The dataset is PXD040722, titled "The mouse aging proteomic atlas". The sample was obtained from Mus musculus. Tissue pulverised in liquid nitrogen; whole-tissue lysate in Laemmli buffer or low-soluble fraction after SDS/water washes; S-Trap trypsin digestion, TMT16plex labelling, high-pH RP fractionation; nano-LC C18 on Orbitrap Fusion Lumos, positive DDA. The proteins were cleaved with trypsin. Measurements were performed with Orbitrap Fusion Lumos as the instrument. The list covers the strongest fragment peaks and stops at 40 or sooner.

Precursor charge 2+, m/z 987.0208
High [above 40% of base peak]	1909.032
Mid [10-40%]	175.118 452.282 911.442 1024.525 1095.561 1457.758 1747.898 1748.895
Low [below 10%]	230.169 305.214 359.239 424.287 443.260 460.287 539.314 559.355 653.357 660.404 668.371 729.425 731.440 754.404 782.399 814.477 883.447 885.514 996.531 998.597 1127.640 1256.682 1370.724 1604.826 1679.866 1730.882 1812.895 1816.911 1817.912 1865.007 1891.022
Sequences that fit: {"(tmtpro)-FSNEEIAM(ox)ATVTALR": "confident"}
Theoretical neutral mass: 1972.0260 Da | Precursor mass error: +0.5 ppm | Matched intensity: 53% | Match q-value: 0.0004 | Measured neutral mass: 1972.027 Da
Labelled peaks: y1 at 175.12, y3 at 359.24, y4 at 460.29, y5 at 559.36, y6 at 660.40, y7 at 731.44, b1 at 452.28, b2 at 539.31, b3 at 653.36, b4 at 782.40, b5 at 911.44, b6 at 1024.53, b7 at 1095.56, y4-17 at 443.26, y8-64 at 814.48, y9-64 at 885.51, y10-64 at 998.60, y11-64 at 1127.64, y12-64 at 1256.68, y13-64 at 1370.72, y14-64 at 1457.76, a1 at 424.29, a4 at 754.40, a5 at 883.45, a6 at 996.53, tag ion at 305.21